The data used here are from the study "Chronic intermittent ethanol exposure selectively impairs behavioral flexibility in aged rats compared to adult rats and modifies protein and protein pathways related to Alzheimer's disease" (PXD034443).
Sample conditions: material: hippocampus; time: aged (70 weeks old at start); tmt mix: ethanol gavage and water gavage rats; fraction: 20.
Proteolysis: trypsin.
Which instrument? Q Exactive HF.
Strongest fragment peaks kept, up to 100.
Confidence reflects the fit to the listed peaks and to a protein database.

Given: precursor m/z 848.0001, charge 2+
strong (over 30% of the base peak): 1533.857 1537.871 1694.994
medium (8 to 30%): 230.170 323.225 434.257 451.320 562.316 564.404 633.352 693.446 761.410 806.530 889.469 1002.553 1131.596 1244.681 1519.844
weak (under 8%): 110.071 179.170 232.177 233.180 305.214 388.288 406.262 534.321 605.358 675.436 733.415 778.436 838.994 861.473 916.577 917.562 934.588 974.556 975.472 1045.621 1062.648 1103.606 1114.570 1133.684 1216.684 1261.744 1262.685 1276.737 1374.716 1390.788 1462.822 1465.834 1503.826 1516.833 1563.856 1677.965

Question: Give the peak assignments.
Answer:
y1 +K(+304.21): 451.320
y2 +L: 564.404
y3 +E: 693.446
y4 +I: 806.530
y5 +Q: 934.588
y6 +Q: 1062.648
y7 +A: 1133.684
y8 +Q: 1261.744
b1 +(+304.21)-E: 434.257
b2 +Q: 562.316
b3 +A: 633.352
b4 +Q: 761.410
b5 +Q: 889.469
b6 +I: 1002.553
b7 +E: 1131.596
b8 +L: 1244.681
y3-H2O: 675.436
y5-H2O: 916.577
y5-NH3: 917.562
y6-NH3: 1045.621
b7-NH3: 1114.570
a1: 406.262
a2: 534.321
a3: 605.358
a4: 733.415
a5: 861.473
a6: 974.556
a7: 1103.606
a8: 1216.684
parent-H2O++: 838.994
parent: 1694.994
intact tag: 305.214

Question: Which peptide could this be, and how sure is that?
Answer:
- (+304.21)-EQAQQIELK(+304.21), confident, 99%

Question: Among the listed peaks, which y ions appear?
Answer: y1, y2, y3, y4, y5, y6, y7 and y8.

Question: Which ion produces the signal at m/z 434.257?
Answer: The signal at m/z 434.257 corresponds to b1, namely the first residue (E), charge 1+.

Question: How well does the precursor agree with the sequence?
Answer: Calculated m/z: 848.0003; error: -0.2 ppm.

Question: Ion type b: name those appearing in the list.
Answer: b1, b2, b3, b4, b5, b6, b7 and b8.